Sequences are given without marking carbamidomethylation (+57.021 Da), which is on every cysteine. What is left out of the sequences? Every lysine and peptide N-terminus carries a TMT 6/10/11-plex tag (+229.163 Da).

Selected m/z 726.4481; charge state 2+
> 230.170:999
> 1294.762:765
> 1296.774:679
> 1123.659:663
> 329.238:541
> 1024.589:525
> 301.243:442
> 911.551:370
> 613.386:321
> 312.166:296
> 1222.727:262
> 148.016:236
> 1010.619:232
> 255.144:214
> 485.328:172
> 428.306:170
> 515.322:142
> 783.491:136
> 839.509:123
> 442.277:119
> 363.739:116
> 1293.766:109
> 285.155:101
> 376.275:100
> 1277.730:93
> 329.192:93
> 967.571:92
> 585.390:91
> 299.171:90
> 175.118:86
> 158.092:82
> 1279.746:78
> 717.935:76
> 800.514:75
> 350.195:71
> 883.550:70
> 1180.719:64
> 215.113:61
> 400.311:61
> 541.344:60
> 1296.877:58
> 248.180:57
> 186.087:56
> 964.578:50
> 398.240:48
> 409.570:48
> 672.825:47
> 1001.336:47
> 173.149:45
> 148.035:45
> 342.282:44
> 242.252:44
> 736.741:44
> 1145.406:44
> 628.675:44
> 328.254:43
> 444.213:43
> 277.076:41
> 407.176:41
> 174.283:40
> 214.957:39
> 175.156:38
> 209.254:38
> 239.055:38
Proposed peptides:
- VVGQLGQVLGPR (very strong)
Elemental formula: C62[13C]4H115N18[15N]O17
Matched intensity: 63%
Backbone bonds with an ion: 10 of 11
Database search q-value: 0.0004
Order not fixed by the main ion series: L5-G6
Assignments:
* 230.170 = tag ion
* 1123.659 = y11
* 329.238 = b1
* 1024.589 = y10
* 301.243 = a1
* 911.551 = b7
* 613.386 = b4
* 312.166 = y3-NH3
* 1010.619 = b8
* 255.144 = y2-NH3
* 485.328 = b3
* 428.306 = b2
* 783.491 = b6
* 839.509 = y8
* 442.277 = y4
* 285.155 = internal VGQ
* 329.192 = y3
* 967.571 = y9
* 585.390 = a4
* 299.171 = internal GQL
* 175.118 = y1
* 158.092 = y1-NH3
* 717.935 = prec-NH3++
* 883.550 = a7
* 1180.719 = b10
* 400.311 = a2
* 541.344 = y5
* 186.087 = internal GQ
* 398.240 = internal VGQL

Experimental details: For digestion, trypsin was used. The spectra were recorded on Orbitrap Fusion Lumos.